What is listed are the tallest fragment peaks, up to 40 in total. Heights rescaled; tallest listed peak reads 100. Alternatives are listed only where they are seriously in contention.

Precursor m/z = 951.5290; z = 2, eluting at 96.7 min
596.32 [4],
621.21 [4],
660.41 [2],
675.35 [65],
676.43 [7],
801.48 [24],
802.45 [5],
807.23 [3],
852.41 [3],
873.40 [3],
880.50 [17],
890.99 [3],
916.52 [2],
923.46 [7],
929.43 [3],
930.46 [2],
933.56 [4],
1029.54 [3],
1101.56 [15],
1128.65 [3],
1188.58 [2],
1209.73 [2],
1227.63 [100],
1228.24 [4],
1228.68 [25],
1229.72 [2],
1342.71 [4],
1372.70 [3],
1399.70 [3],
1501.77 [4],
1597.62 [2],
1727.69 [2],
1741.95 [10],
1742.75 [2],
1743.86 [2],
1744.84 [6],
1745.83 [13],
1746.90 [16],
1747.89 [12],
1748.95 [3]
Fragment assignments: 801.48 y(7), 916.52 y(8) +D, 1029.54 y(9) +L, 1227.63 y(11) +PT, 1342.71 y(12) +D, 1399.70 y(13) +G, 675.35 b(4), 873.40 b(6) +PT, 1101.56 b(8) +LD, 1188.58 b(9) +S, 1372.70 b(11) +AL, 1501.77 b(12) +E, 1209.73 y(11)-18, 676.43 b(4) isotope, 802.45 y(7) isotope
Assignment: [+304.2071]-PTGDPTLDSALELLR
Conf.: 99%
Elemental formula: C77[13C]7H141N19[15N]2O28
Monoisotopic mass: 1901.0430 Da
Intensity explained: 61%
Backbone bonds with an ion: 9 of 14
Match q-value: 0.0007
Observed mass: 1901.043 Da
Order taken from the database: P1-T2, P5-T6, A10-L11, L13-R15

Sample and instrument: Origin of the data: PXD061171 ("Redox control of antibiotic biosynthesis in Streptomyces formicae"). The material is from Streptomyces formicae. The sample: material: whole-cell biomass; medium: SFM agar; time: 5 days growth. Digestion was done with trypsin. Acquisition details: instrument Orbitrap Eclipse, fragmentation CID. Fragment masses are of low resolution, good to about 0.5 m/z.